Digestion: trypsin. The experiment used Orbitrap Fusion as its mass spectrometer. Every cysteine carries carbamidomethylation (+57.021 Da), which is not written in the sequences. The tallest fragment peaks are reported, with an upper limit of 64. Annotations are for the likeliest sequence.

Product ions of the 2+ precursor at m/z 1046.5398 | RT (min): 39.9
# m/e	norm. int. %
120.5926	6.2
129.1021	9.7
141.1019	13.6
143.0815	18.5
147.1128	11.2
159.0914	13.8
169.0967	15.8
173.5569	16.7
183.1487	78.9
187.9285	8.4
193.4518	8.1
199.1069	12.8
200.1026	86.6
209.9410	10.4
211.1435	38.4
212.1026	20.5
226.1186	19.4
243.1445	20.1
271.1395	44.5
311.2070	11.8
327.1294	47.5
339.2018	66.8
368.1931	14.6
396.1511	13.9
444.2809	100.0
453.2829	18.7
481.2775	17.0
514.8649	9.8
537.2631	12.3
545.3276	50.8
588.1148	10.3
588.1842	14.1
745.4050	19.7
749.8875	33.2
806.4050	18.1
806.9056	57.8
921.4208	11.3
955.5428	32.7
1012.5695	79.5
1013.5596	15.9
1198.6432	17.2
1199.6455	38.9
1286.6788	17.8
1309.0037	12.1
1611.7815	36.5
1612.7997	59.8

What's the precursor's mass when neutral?
A neutral mass of 2091.065 Da follows from (m/z − 1.00728) × 2.

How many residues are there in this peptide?
21 amino acid residues.

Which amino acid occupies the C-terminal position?
Lysine, i.e. K.

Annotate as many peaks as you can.
y1 at 147.1128, y4 at 444.2809, y5 at 545.3276, y7 at 745.4050, y9 at 955.5428, y10 at 1012.5695, y11 at 1198.6432, y15²⁺ at 806.4050, b2 at 143.0815, b3 at 200.1026, b4 at 271.1395, b5 at 368.1931, b6 at 481.2775, y1-H2O at 129.1021, a4 at 243.1445, a6 at 453.2829, int AP-CO at 141.1019, int AP at 169.0967, int PL-CO at 183.1487, int TP at 199.1069, int PL at 211.1435, int PN at 212.1026, int GAP at 226.1186, int PND at 327.1294, int GAPL at 339.2018, int PLPND at 537.2631, immonium W at 159.0914

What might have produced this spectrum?
* AAGAPLPNDSWGPLAETPTVK | 99%